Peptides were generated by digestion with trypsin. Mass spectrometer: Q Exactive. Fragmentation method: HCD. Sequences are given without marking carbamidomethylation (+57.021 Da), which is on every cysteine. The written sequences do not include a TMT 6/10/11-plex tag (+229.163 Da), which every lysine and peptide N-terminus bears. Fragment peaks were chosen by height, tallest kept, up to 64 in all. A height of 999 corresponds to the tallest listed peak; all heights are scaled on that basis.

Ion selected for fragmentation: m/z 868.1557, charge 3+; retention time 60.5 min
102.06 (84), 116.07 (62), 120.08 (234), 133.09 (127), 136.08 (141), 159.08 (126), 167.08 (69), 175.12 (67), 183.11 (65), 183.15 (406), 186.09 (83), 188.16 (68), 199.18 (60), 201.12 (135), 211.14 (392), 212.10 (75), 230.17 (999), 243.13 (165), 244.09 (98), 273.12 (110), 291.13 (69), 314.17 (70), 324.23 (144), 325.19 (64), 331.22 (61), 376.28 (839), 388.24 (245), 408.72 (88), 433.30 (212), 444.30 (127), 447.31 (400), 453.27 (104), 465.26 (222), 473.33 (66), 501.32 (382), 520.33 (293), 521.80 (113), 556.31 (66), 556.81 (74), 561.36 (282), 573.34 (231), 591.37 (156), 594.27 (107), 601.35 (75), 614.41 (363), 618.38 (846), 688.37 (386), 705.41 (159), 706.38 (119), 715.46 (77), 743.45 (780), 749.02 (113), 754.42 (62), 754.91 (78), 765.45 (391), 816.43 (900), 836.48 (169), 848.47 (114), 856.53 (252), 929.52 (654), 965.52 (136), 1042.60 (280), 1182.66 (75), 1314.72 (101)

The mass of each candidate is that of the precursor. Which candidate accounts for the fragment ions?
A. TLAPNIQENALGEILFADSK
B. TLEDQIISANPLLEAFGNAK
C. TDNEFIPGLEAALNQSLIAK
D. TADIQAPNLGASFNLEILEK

Answer: B (TLEDQIISANPLLEAFGNAK). Per candidate, the matched b and y ions number 4 for A, 15 for B, 3 for C and 2 for D.

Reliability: very high
Identified fragments: tag ion at 230.17, b5 at 816.43, y4 at 618.38, y1 at 376.28, b6 at 929.52, int(PL-CO) at 183.15, y2 at 447.31, int(PL) at 211.14, y5 at 765.45, b4 at 688.37, y3 at 561.36, b7 at 1042.60, imm. F at 120.08, b3 at 573.34, y6 at 836.48, int(LE) at 243.13, int(PLL) at 324.23, y7 at 965.52, int(IS) at 201.12, b2 at 444.30, int(SA) at 159.08, int(SAN) at 273.12, int(PLLE) at 453.27, b10 at 1314.72, int(DQ) at 244.09, imm. E at 102.06, int(AN) at 186.09, y4-NH3 at 601.35, b9-H2O at 1182.66, int(NP) at 212.10, int(LEA) at 314.17, int(IS-H2O) at 183.11, int(NPL) at 325.19, b1 at 331.22